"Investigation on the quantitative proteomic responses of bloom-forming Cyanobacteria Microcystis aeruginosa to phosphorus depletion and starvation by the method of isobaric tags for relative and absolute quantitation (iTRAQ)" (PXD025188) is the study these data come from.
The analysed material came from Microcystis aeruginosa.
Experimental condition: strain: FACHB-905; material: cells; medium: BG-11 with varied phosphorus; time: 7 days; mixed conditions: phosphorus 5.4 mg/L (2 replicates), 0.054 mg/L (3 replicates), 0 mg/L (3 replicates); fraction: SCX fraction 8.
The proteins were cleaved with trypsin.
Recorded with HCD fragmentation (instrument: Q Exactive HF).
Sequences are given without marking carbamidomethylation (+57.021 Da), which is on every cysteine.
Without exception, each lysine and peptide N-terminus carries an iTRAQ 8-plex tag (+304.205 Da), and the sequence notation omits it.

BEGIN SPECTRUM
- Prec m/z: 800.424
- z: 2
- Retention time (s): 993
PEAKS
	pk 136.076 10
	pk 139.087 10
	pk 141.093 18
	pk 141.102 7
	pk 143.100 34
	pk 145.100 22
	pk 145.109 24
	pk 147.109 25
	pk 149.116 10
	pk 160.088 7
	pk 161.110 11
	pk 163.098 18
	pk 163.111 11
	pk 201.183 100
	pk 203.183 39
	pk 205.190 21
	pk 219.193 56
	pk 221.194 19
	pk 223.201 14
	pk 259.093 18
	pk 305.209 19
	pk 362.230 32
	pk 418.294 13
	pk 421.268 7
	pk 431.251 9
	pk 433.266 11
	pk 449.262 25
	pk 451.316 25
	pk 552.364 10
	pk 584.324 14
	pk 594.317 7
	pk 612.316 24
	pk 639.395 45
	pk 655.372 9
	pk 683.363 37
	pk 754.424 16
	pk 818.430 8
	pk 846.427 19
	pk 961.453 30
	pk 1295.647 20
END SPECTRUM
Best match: GSYAYN(deam)STK
Est. probability: 0.99
Alternative assignments: none
Mods: deamidation on N6
Elemental formula: C57[13C]14H110N16[15N]2O23
Calculated monoisotopic mass: 1598.8402 Da
Explained intensity: 36%
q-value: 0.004
Protein: Elongation factor G (fus, B0JSE1)
Species: Microcystis aeruginosa
Order not fixed by the main ion series: Y3-A4
Assignments:
136.076,Imm-Y
305.209,tag ion
362.230,b1
421.268,a2
431.251,b2-H2O
449.262,b2
451.316,y1
552.364,y2
594.317,b3-H2O
639.395,y3
655.372,a4
683.363,b4
754.424,y4
818.430,a5
846.427,b5
961.453,b6